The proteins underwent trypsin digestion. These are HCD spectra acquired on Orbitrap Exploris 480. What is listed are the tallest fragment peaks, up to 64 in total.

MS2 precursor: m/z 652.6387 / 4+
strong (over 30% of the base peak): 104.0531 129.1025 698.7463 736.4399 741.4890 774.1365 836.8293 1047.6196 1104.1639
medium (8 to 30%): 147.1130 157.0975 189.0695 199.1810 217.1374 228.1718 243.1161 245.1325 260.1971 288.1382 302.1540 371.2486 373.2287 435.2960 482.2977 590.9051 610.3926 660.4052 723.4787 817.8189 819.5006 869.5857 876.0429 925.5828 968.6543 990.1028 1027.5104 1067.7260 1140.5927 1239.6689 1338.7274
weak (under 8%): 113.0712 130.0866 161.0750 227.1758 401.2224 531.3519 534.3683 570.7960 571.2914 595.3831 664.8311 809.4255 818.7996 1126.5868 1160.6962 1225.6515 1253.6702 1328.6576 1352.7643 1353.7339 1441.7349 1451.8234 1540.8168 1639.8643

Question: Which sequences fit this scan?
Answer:
* VGMILDEVIGRDEIVVKPLTGILK [secure]

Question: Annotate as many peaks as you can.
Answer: y1 (147.1130), y2 (260.1971), y5 (531.3519), y7 (741.4890), y7^2 (371.2486), y8 (869.5857), y8^2 (435.2960), y9 (968.6543), y10 (1067.7260), y10^2 (534.3683), y11^2 (590.9051), y15^2 (819.5006), y16^2 (876.0429), y17^2 (925.5828), y18^2 (990.1028), y18^3 (660.4052), y19^2 (1047.6196), y19^3 (698.7463), y20^2 (1104.1639), y20^3 (736.4399), y21^2 (1160.6962), y21^3 (774.1365), y22^3 (817.8189), y23^3 (836.8293), b2 (157.0975), b3 (288.1382), b4 (401.2224), b14 (1540.8168), b15 (1639.8643), y1-NH3 (130.0866), y7-H2O (723.4787), a2 (129.1025), a4 (373.2287), GM-CO internal (161.0750), GM internal (189.0695), IL-CO internal (199.1810), MI-CO internal (217.1374), IL internal (227.1758), VK internal (228.1718), MI internal (245.1325), GMI internal (302.1540), PLTGI internal (482.2977), PLTGIL internal (595.3831), imm(M) (104.0531)

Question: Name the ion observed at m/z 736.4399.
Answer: m/z 736.4399 is assigned as y20^3, that is, the last 20 residues (LDEVIGRDEIVVKPLTGILK), charge 3+.

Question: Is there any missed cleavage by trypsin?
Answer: Cleavage was missed after R11, for a total of 1.

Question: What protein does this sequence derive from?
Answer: Chemotaxis protein CheA (cheA, Q6LYR1, Methanococcus maripaludis), residues 872 to 895.

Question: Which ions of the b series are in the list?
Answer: b2, b3, b4, b14 and b15.